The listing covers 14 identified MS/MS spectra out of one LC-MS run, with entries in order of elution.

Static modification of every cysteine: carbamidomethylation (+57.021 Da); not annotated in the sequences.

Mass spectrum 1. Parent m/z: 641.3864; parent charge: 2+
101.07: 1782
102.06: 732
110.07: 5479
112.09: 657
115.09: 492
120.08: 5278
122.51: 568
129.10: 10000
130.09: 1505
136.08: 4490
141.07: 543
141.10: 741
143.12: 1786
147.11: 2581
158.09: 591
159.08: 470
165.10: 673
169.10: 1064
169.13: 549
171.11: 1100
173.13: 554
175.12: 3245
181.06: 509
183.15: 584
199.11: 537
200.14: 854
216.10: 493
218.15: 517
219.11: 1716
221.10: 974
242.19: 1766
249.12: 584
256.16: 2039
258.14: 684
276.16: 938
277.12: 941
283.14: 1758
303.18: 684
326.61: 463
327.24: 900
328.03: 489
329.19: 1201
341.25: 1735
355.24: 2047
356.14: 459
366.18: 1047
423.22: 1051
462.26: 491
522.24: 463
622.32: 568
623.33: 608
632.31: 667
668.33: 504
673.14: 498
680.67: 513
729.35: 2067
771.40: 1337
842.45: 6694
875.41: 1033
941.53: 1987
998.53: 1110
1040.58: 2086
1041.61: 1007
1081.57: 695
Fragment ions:
175.12 y1
303.18 y2
632.31 y5
842.45 y7
1040.58 y9
242.19 b2
341.25 b3
158.09 y1-NH3
462.26 y8-H2O^2
327.24 KVV internal
101.07 imm(Q)
112.09 imm(R-NH3)
Possible identities:
#1 IKVVPLNSQQR (99%)
Mods: none
Molecular formula: C56H100N18O16
Theoretical neutral mass: 1280.7565 Da
Error: +1.4 ppm
Share of listed intensity explained: 23%
Protein match: General L-amino acid-binding periplasmic protein AapJ (aapJ_3, A0ABR4RH99)
Location: 76-86

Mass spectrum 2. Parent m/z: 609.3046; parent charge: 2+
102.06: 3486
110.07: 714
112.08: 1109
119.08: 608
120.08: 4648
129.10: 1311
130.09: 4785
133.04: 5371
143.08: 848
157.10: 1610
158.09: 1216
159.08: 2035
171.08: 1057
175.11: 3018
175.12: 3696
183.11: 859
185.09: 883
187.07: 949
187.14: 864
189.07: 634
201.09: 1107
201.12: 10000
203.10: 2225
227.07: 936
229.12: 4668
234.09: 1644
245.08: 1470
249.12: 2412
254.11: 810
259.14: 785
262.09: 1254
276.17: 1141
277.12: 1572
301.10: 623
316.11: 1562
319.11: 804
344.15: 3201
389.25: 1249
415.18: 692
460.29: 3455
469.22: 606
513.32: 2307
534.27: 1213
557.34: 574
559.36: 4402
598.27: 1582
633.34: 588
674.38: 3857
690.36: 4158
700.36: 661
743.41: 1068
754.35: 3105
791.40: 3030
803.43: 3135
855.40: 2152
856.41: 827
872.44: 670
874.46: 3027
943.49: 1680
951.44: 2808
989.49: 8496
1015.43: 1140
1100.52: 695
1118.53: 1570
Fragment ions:
175.12 y1
276.17 y2
389.25 y3
460.29 y4
559.36 y5
674.38 y6
803.43 y7
874.46 y8
989.49 y9
1118.53 y10
229.12 b2
344.15 b3
415.18 b4
158.09 y1-NH3
259.14 y2-NH3
1100.52 y10-H2O
201.12 a2
159.08 DA-CO internal
187.07 DA internal
201.09 AE internal
227.07 ED-H2O internal
245.08 ED internal
316.11 EDA internal
102.06 imm(E)
Possible identities:
#1 VEDAEDVALTR (99%)
Mods: none
Molecular formula: C50H84N14O21
Theoretical neutral mass: 1216.5935 Da
Error: +0.9 ppm
Share of listed intensity explained: 50%
Protein match: PF12447 family protein (L490_4310, A0ABR4RJ94)
Location: 584-594
Likely interfering peptide: TTCTGVEM(+15.99)FR, charge 2, m/z 609.27; its peaks: b2 203.10, y3 469.22, y4 598.27, y6 754.35, y7 855.40, y8 1015.43

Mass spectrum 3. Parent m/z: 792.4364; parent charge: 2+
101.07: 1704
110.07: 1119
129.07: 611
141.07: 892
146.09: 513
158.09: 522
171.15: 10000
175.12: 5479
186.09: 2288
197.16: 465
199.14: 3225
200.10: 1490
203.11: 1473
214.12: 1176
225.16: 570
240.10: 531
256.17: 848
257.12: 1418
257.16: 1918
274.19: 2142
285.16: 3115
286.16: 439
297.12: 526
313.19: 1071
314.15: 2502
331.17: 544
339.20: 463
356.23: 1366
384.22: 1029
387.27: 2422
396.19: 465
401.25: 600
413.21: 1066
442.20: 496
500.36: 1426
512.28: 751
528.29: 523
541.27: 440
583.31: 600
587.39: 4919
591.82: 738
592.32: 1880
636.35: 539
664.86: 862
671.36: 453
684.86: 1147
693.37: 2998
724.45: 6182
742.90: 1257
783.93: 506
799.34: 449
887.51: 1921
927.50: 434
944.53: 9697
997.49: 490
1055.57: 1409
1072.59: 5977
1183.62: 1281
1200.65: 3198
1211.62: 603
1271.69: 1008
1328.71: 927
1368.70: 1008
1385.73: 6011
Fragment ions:
175.12 y1
274.19 y2
387.27 y3
500.36 y4
587.39 y5
724.45 y6
887.51 y7
944.53 y8
1072.59 y9
1200.65 y10
1271.69 y11
636.35 y11^2
1328.71 y12
664.86 y12^2
1385.73 y13
693.37 y13^2
742.90 y14^2
199.14 b2
256.17 b3
313.19 b4
384.22 b5
512.28 b6
997.49 b10
158.09 y1-NH3
257.16 y2-NH3
927.50 y8-NH3
1055.57 y9-NH3
528.29 y9-NH3^2
1183.62 y10-NH3
591.82 y10-H2O^2
592.32 y10-NH3^2
1368.70 y13-NH3
684.86 y13-NH3^2
171.15 a2
356.23 a5
783.93 precursor-NH3^2
129.07 GA internal
186.09 QG internal
200.10 AQ internal
214.12 VGG internal
257.12 QQ internal
285.16 VGGA internal
314.15 QQG internal
101.07 imm(Q)
110.07 imm(H)
Possible identities:
#1 VVGGAQQGYHSLLVR (99%)
Mods: none
Molecular formula: C70H114N22O20
Theoretical neutral mass: 1582.8580 Da
Error: +0.2 ppm
Share of listed intensity explained: 90%
Protein match: NMT1/THI5-like protein (L490_2849, A0ABR4RBE6)
Location: 98-112

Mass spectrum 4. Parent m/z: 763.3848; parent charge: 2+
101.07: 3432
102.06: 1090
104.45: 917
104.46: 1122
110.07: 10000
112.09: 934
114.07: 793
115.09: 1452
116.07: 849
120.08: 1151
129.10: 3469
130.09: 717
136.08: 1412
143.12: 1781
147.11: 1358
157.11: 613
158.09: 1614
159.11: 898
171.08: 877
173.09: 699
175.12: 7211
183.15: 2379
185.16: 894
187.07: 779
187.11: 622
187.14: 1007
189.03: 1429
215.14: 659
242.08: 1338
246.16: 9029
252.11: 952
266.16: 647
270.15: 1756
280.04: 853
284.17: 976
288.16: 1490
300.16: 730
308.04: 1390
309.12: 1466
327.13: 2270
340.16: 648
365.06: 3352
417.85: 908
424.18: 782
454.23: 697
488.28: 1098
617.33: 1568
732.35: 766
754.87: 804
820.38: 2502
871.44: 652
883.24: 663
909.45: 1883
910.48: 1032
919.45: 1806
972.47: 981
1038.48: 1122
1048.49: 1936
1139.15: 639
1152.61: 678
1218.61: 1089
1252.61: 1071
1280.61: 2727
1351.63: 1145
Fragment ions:
175.12 y1
246.16 y2
488.28 y4
617.33 y5
732.35 y6
327.13 b3
424.18 b4
909.45 b8
1038.48 b9
1280.61 b11
157.11 y1-H2O
158.09 y1-NH3
871.44 y7-NH3
972.47 y8-NH3
309.12 b3-H2O
171.08 a2
1252.61 a11
754.87 precursor-NH3^2
101.07 imm(Q)
102.06 imm(E)
112.09 imm(R-NH3)
Possible identities:
#1 (-17.03)-QSQPITRDELEAR (99%)
Mods: cyclisation to pyroglutamate on the N-terminus
Molecular formula: C63H104N20O24
Theoretical neutral mass: 1524.7532 Da
Error: +1.2 ppm
Share of listed intensity explained: 41%
Protein match: Pyridoxine/pyridoxamine 5'-phosphate oxidase (pdxH, Q7WG77)
Location: 139-151

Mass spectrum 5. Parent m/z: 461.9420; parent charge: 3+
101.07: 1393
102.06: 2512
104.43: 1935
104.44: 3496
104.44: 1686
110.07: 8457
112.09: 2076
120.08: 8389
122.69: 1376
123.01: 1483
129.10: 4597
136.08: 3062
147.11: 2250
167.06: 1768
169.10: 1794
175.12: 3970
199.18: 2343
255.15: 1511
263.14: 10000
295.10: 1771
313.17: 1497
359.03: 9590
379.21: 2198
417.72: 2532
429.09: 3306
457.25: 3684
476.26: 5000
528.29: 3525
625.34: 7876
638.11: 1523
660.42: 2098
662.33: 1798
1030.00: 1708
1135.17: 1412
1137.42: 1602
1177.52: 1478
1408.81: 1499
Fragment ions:
175.12 y1
457.25 y4
528.29 y5
625.34 y6
313.17 y6^2
255.15 y2-NH3
101.07 imm(Q)
112.09 imm(R-NH3)
136.08 imm(Y)
Possible identities:
#1 KAYLLAVPAGQPR (90%)
Mods: none
Molecular formula: C64H106N18O16
Theoretical neutral mass: 1382.8034 Da
Error: +0.5 ppm
Share of listed intensity explained: 24%
Protein match: N-acetyltransferase YedL (L490_4819, A0ABR4RII8)
Location: 156-168

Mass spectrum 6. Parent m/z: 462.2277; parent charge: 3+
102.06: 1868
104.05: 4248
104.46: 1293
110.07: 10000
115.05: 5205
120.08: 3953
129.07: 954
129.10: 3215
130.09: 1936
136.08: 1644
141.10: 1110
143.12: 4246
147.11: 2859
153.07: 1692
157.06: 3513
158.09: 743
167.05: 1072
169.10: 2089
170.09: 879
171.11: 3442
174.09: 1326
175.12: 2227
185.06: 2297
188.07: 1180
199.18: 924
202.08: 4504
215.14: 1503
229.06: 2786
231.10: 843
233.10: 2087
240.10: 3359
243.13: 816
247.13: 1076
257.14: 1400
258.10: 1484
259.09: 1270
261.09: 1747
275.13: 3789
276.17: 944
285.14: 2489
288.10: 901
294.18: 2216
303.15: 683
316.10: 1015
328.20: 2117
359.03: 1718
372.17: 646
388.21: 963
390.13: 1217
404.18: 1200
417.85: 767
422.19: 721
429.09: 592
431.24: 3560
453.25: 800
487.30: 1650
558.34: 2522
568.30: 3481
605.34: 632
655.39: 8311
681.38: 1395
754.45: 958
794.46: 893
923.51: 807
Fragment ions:
147.11 y1
294.18 y2
431.24 y3
568.30 y4
681.38 y5
794.46 y6
923.51 y7
202.08 b2
129.10 y1-H2O
130.09 y1-NH3
276.17 y2-H2O
453.25 y7-H2O^2
185.06 b2-NH3
316.10 b3-NH3
174.09 a2
372.17 EEL internal
388.21 IHH internal
390.13 MEE internal
422.19 HHF internal
102.06 imm(E)
104.05 imm(M)
110.07 imm(H)
120.08 imm(F)
Possible identities:
#1 SNMEELIHHFK (99%)
Mods: none
Molecular formula: C61H93N17O18S
Theoretical neutral mass: 1383.6605 Da
Error: +0.5 ppm
Share of listed intensity explained: 41%
Protein match: NADH-quinone oxidoreductase subunit D (nuoD, Q7WCU2)
Location: 328-338

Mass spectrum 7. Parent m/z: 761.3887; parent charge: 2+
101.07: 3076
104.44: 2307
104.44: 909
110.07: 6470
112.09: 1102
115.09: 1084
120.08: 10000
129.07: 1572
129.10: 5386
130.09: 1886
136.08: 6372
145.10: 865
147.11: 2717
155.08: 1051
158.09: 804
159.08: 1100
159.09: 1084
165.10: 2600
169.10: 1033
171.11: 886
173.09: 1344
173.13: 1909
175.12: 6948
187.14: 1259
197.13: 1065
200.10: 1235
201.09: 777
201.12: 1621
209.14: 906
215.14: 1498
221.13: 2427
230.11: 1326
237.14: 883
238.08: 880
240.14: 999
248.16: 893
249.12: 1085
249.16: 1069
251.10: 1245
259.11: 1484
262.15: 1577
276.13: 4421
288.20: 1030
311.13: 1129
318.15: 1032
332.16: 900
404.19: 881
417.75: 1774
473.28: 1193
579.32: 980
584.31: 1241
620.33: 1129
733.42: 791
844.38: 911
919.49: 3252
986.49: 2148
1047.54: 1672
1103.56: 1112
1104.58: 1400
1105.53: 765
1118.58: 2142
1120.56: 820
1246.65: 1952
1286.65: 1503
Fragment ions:
175.12 y1
262.15 y2
620.33 y6
733.42 y7
919.49 y9
1047.54 y10
1118.58 y11
1246.65 y12
276.13 b2
404.19 b3
158.09 y1-NH3
259.11 b2-NH3
101.07 imm(Q)
112.09 imm(R-NH3)
120.08 imm(F)
Possible identities:
#1 FQQAQGELSSALSR (99%)
Mods: none
Molecular formula: C64H104N20O23
Theoretical neutral mass: 1520.7583 Da
Error: +3.0 ppm
Share of listed intensity explained: 35%
Protein match: LemA family protein (L490_4742, A0ABR4RLH9)
Location: 99-112

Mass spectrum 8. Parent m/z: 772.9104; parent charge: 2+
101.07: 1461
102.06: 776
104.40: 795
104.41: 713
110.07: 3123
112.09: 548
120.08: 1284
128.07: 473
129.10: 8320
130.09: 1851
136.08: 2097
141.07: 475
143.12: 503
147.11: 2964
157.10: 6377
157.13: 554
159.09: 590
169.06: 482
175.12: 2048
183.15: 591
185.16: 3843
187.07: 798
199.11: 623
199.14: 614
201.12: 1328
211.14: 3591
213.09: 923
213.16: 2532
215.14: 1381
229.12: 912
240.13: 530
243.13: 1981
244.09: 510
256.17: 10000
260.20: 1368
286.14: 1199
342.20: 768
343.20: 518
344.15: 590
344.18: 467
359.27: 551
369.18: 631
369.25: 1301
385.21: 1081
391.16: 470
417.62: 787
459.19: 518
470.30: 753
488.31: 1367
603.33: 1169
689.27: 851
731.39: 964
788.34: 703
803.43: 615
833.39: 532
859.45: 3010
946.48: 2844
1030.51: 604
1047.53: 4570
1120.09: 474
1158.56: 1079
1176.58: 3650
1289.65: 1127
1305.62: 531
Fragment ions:
147.11 y1
260.20 y2
359.27 y3
488.31 y4
603.33 y5
731.39 y6
859.45 y8
946.48 y9
1047.53 y10
1176.58 y11
1289.65 y12
157.10 b2
256.17 b3
369.25 b4
130.09 y1-NH3
470.30 y4-H2O
1030.51 y10-NH3
1158.56 y11-H2O
129.10 a2
185.16 VI-CO internal
199.14 VV internal
201.12 EV-CO internal
213.16 VI internal
215.14 IE-CO internal
229.12 EV internal
243.13 IE internal
244.09 QD internal
342.20 VIE internal
344.15 DEV internal
344.18 IET internal
101.07 imm(Q)
102.06 imm(E)
Possible identities:
#1 GVVIETSGAQDEVLK (99%)
Mods: none
Molecular formula: C66H113N17O25
Theoretical neutral mass: 1543.8094 Da
Error: -2.0 ppm
Share of listed intensity explained: 71%
Protein match: Diaminobutyrate--2-oxoglutarate transaminase (ectB, Q7WHI8)
Location: 377-391

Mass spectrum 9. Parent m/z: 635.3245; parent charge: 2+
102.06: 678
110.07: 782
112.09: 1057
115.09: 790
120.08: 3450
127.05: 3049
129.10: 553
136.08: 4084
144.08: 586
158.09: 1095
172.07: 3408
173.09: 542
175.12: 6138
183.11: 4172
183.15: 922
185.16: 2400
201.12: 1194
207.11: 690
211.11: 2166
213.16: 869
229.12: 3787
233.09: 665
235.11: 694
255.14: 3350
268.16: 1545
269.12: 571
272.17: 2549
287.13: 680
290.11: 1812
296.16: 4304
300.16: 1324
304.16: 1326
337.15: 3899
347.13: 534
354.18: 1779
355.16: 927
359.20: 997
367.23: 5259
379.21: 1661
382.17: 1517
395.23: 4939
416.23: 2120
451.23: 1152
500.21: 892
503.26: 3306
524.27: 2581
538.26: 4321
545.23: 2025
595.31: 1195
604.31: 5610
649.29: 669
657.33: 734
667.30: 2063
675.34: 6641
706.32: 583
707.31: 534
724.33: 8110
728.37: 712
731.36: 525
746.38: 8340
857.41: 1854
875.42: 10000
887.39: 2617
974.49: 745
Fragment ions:
175.12 y1
272.17 y2
359.20 y3
416.23 y4
503.26 y5
604.31 y6
675.34 y7
746.38 y8
875.42 y9
974.49 y10
296.16 b3
395.23 b4
524.27 b5
595.31 b6
158.09 y1-NH3
255.14 y2-NH3
657.33 y7-H2O
728.37 y8-H2O
857.41 y9-H2O
268.16 a3
367.23 a4
173.09 AT internal
185.16 LV-CO internal
201.12 VE-CO internal
211.11 VE-H2O internal
213.16 LV internal
229.12 VE internal
300.16 VEA internal
102.06 imm(E)
112.09 imm(R-NH3)
Possible identities:
#1 (-17.03)-QALVEAATSGSPR (99%)
Mods: cyclisation to pyroglutamate on the N-terminus
Molecular formula: C53H88N16O20
Theoretical neutral mass: 1268.6361 Da
Error: -1.3 ppm
Share of listed intensity explained: 59%
Protein match: Dihydroorotase (pyrC_1, A0ABR4RA42)
Location: 239-251

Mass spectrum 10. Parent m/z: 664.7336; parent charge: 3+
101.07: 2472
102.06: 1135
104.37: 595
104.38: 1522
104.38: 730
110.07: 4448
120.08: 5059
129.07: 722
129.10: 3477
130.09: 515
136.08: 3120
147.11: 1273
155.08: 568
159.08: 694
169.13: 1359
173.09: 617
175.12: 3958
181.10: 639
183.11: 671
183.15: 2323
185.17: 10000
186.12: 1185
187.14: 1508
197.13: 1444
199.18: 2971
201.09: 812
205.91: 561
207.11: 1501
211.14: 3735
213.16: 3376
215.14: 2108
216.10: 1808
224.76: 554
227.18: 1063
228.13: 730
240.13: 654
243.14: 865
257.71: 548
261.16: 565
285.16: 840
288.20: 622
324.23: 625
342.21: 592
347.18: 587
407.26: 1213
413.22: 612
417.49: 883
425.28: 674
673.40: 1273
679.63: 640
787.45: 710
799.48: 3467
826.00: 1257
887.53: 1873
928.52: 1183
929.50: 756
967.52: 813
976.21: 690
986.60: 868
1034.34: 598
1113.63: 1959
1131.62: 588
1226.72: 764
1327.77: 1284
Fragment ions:
175.12 y1
799.48 y7
928.52 y8
1113.63 y10
1226.72 y11
1327.77 y12
826.00 y15^2
213.16 b2
185.17 a2
324.23 PLI internal
425.28 PLIT internal
102.06 imm(E)
Possible identities:
#1 VIEPLITLGKEPTLANKR (90%)
Mods: none
Molecular formula: C90H158N24O26
Theoretical neutral mass: 1991.1779 Da
Error: +0.5 ppm
Share of listed intensity explained: 31%
Protein match: Large ribosomal subunit protein bL17 (rplQ, Q7WR98)
Location: 47-64

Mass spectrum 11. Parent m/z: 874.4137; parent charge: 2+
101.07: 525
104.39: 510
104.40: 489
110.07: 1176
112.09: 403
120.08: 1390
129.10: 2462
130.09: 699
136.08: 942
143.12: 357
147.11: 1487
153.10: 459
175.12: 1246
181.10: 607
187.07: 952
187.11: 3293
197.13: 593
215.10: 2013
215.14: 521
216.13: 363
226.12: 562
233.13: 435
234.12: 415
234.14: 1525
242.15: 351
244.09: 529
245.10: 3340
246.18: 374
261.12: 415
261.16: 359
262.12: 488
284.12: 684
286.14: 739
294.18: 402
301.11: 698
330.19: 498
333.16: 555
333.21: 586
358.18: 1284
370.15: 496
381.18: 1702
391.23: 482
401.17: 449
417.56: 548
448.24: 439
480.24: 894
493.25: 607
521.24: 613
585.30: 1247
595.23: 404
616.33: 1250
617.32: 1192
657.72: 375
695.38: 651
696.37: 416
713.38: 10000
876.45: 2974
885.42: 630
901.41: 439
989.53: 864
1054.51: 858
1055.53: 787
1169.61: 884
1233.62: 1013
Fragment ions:
147.11 y1
234.14 y2
333.21 y3
448.24 y4
616.33 y6
713.38 y7
876.45 y8
989.53 y9
1233.62 y11
617.32 y11^2
215.10 b2
286.14 b3
401.17 b4
129.10 y1-H2O
130.09 y1-NH3
216.13 y2-H2O
595.23 b6-NH3
187.11 a2
187.07 AD internal
233.13 YP-CO internal
245.10 PM(+15.99) internal
261.12 YP internal
284.12 PAD internal
301.11 ADN internal
358.18 PM(+15.99)I internal
381.18 PPAD internal
521.24 PM(+15.99)IY internal
136.08 imm(Y)
Possible identities:
#1 DVADNPM(+15.99)IYPPADVSK (99%)
Mods: oxidation on M7
Molecular formula: C76H118N18O27S
Theoretical neutral mass: 1746.8135 Da
Error: -0.3 ppm
Share of listed intensity explained: 66%
Protein match: Putrescine-binding periplasmic protein (L490_3270, A0ABR4RJ87)
Location: 343-358

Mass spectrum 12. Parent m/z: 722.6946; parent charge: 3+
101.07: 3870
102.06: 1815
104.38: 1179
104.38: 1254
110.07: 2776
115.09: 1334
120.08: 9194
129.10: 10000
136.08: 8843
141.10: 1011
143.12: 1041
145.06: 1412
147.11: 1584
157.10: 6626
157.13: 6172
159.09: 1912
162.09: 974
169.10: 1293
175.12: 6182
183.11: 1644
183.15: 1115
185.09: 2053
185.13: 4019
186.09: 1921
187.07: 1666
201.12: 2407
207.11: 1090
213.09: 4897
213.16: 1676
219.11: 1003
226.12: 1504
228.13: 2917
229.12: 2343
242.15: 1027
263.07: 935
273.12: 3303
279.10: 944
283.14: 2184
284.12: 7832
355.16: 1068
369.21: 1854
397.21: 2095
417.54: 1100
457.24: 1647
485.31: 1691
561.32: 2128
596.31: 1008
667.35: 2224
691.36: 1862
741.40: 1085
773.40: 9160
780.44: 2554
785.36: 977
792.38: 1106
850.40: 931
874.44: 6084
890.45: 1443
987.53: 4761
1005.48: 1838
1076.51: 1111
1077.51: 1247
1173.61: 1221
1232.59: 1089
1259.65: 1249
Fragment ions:
175.12 y1
691.36 y6
890.45 y8
1005.48 y9
1232.59 y12
157.10 b2
228.13 b3
129.10 a2
273.12 QSG internal
284.12 APD internal
355.16 APDA internal
397.21 PDAI internal
101.07 imm(Q)
120.08 imm(F)
136.08 imm(Y)
Possible identities:
#1 GVAPDAIFYGGLDAQSGPM(+15.99)KR (90%)
Mods: oxidation on M19
Molecular formula: C95H148N26O30S
Theoretical neutral mass: 2165.0575 Da
Error: +2.0 ppm
Share of listed intensity explained: 41%
Protein match: Receptor family ligand-binding protein (L490_1822, A0ABR4RCL6)
Location: 250-270
Likely interfering peptide: ALSGQLTPDMLAAR, charge 2, m/z 722.38; its peaks: b2 185.13, b5 457.24, y5 561.32, y7 773.40, y8 874.44, y9 987.53

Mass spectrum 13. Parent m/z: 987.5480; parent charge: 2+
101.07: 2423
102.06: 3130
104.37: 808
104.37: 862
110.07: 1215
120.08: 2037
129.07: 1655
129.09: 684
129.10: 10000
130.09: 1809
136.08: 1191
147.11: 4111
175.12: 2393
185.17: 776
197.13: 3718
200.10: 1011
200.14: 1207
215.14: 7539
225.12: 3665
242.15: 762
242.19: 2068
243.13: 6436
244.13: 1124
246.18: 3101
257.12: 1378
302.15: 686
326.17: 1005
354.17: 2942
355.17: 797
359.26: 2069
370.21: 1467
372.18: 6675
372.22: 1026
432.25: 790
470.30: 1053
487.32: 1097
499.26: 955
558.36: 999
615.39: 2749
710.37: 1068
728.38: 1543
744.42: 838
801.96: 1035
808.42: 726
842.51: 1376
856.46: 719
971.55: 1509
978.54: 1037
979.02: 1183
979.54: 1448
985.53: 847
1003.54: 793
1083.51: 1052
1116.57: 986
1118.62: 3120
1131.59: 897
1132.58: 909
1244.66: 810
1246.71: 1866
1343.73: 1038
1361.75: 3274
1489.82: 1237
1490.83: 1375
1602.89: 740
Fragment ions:
147.11 y1
246.18 y2
359.26 y3
487.32 y4
558.36 y5
615.39 y6
842.51 y8
971.55 y9
1118.62 y10
1246.71 y11
1361.75 y12
1489.82 y13
1602.89 y14
801.96 y14^2
243.13 b2
372.18 b3
728.38 b6
1003.54 b8
1132.58 b9
808.42 b14^2
129.10 y1-H2O
130.09 y1-NH3
470.30 y4-NH3
1343.73 y12-H2O
225.12 b2-H2O
354.17 b3-H2O
710.37 b6-H2O
985.53 b8-H2O
102.06 a1
215.14 a2
978.54 precursor-H2O^2
979.02 precursor-NH3^2
129.07 GA internal
200.10 AQ internal
242.15 QL internal
242.19 LK internal
257.12 GAQ internal
370.21 IGAQ internal
372.22 KDK internal
101.07 imm(Q)
120.08 imm(F)
1490.83 y13 M+1
Possible identities:
#1 EIELKDKFENIGAQLVK (99%)
Mods: none
Molecular formula: C89H148N22O28
Theoretical neutral mass: 1973.0833 Da
Error: -1.0 ppm
Share of listed intensity explained: 79%
Protein match: Chaperonin GroEL (groEL, Q7WNS4)
Location: 59-75

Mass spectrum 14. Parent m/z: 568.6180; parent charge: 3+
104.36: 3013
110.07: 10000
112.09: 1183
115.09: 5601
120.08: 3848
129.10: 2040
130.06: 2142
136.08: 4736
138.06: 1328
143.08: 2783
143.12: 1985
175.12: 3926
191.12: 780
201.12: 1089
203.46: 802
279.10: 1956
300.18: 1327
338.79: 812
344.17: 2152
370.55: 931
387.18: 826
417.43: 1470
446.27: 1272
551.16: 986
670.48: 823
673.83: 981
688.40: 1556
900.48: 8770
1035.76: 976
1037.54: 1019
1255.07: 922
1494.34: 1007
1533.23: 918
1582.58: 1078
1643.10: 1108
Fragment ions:
175.12 y1
446.27 y4
688.40 y6
900.48 y8
1037.54 y9
143.08 b2
115.09 a2
279.10 DY internal
110.07 imm(H)
112.09 imm(R-NH3)
120.08 imm(F)
136.08 imm(Y)
Possible identities:
#1 AAVDYFHPDLEGTLR (90%)
Mods: none
Molecular formula: C77H114N20O24
Theoretical neutral mass: 1702.8315 Da
Error: +0.4 ppm
Share of listed intensity explained: 61%
Protein match: DNA polymerase III subunit alpha (L490_3254, A0ABR4RHB4)
Location: 693-707

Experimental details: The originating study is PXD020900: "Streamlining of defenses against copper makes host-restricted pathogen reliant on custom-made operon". Species sampled: Bordetella bronchiseptica. French press lysis; ultracentrifugation into soluble and insoluble fractions; short SDS-PAGE stacking, one gel slice per sample, in-gel trypsin digestion; nanoLC C18 500 mm, 170 min gradient; Q Exactive HCD top-15 DDA. Sample conditions: material: cells; medium: Stainer-Scholte medium. The enzyme used for digestion was trypsin. Mass spectrometer: Q Exactive.